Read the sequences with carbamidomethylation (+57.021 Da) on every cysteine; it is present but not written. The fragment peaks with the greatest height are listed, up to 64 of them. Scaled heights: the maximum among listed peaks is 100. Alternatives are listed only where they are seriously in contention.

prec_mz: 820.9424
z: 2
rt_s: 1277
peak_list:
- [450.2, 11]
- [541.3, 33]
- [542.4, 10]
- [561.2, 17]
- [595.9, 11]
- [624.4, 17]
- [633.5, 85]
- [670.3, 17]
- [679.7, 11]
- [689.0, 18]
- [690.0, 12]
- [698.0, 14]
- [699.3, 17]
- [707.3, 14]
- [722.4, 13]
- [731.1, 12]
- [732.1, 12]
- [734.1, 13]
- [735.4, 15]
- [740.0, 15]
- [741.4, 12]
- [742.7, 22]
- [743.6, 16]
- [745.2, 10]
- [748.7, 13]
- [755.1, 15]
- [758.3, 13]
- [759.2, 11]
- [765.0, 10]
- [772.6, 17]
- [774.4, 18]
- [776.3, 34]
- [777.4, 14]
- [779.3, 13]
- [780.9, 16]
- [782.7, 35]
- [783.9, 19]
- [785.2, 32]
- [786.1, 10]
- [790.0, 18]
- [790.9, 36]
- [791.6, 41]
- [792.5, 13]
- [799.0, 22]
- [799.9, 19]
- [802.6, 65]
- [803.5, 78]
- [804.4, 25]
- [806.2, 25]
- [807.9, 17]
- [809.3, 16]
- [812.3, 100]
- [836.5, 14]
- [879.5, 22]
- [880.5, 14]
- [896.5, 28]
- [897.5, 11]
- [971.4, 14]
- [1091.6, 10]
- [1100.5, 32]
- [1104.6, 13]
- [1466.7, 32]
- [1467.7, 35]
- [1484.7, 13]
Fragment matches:
mz,ion
541.3,y4
670.3,y5 +E
896.5,y7 +PE
633.5,y11++
698.0,y12++ +E
971.4,b9
1100.5,b10 +E
1466.7,b13 +PLR
734.1,b13++
1104.6,y9-NH3
812.3,precursor-H2O++
542.4,y4 13C
897.5,y7 13C
1467.7,b13 13C
Likeliest peptide: VFEGSPKPEEPLRR [0.99]
Precursor error: +1.2 ppm
Intensity explained: 31%
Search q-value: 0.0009
Protein match: Neutral cholesterol ester hydrolase 1 (Nceh1, Q8BLF1)
Residues: 94-107
Taxon: Mus musculus
Precursor neutral mass: 1639.870 Da

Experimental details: The sample was taken from Mus musculus. Conditions of this sample: material: pulmonary artery smooth muscle cells; genotype: BMPR2 mutant, PERK conditional knockout; treatment: hypoxia. Proteins were proteolysed with trypsin. Tandem mass spectra were obtained on Orbitrap Fusion ETD. Fragments were measured at unit resolution, so match them within 0.5 m/z.